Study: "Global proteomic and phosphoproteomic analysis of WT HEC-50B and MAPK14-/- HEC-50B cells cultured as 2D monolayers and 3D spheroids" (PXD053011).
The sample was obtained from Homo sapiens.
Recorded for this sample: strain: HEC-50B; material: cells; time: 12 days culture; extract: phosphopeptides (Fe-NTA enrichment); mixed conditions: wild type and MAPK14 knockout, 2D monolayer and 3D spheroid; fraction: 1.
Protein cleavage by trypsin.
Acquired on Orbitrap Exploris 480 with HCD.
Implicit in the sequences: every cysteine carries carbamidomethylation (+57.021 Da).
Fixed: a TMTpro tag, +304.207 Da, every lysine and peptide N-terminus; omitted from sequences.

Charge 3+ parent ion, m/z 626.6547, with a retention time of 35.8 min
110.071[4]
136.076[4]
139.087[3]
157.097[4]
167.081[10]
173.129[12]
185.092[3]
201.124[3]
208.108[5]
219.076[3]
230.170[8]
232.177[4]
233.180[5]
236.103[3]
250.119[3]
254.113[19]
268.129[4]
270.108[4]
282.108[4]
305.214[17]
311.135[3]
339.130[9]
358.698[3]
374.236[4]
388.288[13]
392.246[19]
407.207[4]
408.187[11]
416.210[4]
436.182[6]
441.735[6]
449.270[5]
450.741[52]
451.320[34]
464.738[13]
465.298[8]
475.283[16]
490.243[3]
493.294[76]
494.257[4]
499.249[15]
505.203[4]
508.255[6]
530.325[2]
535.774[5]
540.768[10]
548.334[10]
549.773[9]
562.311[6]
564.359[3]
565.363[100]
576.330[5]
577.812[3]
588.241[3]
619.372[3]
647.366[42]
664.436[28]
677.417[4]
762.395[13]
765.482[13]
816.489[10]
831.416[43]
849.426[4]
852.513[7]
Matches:
* STPGDS[Phospho]PSTVNK - high, 98%
Mods: phosphorylation on S6
Precursor error: -0.3 ppm
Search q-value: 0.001
Source protein: Ubiquitin-associated protein 2 (UBAP2, Q5T6F2)
Neutral mass: 1876.942 Da
Assignments:
451.320	y1
565.363	y2
664.436	y3
765.482	y4
852.513	y5
475.283	y6++
392.246	b1
493.294	b2
647.366	b4
762.395	b5
548.334	y2-NH3
374.236	y4-H2O++
831.416	b6-H3PO4
465.298	a2
619.372	a4
157.097	internal-PS-CO
167.081	internal-PS-H2O
173.129	internal-TV-CO
185.092	internal-PS
201.124	internal-TV
270.108	internal-PGD
499.249	internal-PSTVN
305.214	intact tag